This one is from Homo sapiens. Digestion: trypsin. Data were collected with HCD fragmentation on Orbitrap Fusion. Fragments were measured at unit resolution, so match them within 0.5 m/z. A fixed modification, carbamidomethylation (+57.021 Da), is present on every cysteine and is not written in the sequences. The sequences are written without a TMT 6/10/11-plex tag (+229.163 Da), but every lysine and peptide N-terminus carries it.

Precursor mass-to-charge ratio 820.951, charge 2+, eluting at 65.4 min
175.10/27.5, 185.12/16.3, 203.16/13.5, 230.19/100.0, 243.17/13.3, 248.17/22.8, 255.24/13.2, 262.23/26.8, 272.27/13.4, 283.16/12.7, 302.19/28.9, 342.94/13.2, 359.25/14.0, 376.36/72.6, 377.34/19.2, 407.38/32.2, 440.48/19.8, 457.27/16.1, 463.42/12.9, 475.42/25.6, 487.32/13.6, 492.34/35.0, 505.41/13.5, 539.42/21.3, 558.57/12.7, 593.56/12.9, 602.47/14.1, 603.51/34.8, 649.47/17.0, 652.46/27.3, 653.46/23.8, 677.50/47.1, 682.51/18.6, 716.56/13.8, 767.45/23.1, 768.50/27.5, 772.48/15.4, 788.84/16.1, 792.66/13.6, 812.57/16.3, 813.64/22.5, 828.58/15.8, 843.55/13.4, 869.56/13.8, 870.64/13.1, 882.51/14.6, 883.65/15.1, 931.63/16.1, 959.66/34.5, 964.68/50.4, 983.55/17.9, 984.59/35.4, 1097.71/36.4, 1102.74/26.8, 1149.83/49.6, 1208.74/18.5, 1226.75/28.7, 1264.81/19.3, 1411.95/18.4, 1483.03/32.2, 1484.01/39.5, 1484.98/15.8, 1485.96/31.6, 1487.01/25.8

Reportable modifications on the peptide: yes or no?
No modifications to list.

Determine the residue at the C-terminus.
It is arginine (R).

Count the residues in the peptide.
The peptide has 13 residues.

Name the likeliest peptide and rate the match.
FDGQPGQPSLLPR
Estimated confidence: 99%

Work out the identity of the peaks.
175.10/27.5 y1, 185.12/16.3 ?, 203.16/13.5 ?, 230.19/100.0 ?, 243.17/13.3 ?, 248.17/22.8 ?, 255.24/13.2 y2-NH3, 262.23/26.8 ?, 272.27/13.4 y2, 283.16/12.7 ?, 302.19/28.9 ?, 342.94/13.2 ?, 359.25/14.0 ?, 376.36/72.6 ?, 377.34/19.2 ?, 407.38/32.2 ?, 440.48/19.8 ?, 457.27/16.1 ?, 463.42/12.9 ?, 475.42/25.6 ?, 487.32/13.6 ?, 492.34/35.0 b2, 505.41/13.5 ?, 539.42/21.3 ?, 558.57/12.7 ?, 593.56/12.9 ?, 602.47/14.1 ?, 603.51/34.8 ?, 649.47/17.0 a4, 652.46/27.3 ?, 653.46/23.8 ?, 677.50/47.1 b4, 682.51/18.6 y6, 716.56/13.8 ?, 767.45/23.1 ?, 768.50/27.5 ?, 772.48/15.4 ?, 788.84/16.1 ?, 792.66/13.6 y7-H2O, 812.57/16.3 ?, 813.64/22.5 b6-H2O, 828.58/15.8 ?, 843.55/13.4 ?, 869.56/13.8 ?, 870.64/13.1 ?, 882.51/14.6 ?, 883.65/15.1 ?, 931.63/16.1 a7, 959.66/34.5 b7, 964.68/50.4 y9, 983.55/17.9 ?, 984.59/35.4 ?, 1097.71/36.4 ?, 1102.74/26.8 ?, 1149.83/49.6 y11, 1208.74/18.5 ?, 1226.75/28.7 ?, 1264.81/19.3 y12, 1411.95/18.4 ?, 1483.03/32.2 ?, 1484.01/39.5 ?, 1484.98/15.8 ?, 1485.96/31.6 ?, 1487.01/25.8 ?

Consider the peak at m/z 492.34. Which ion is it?
The ion b2 gives the peak at m/z 492.34; it corresponds to the first 2 residues (FD), charge 1+.

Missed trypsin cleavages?
Missed cleavages: none.

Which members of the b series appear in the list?
b2, b4 and b7.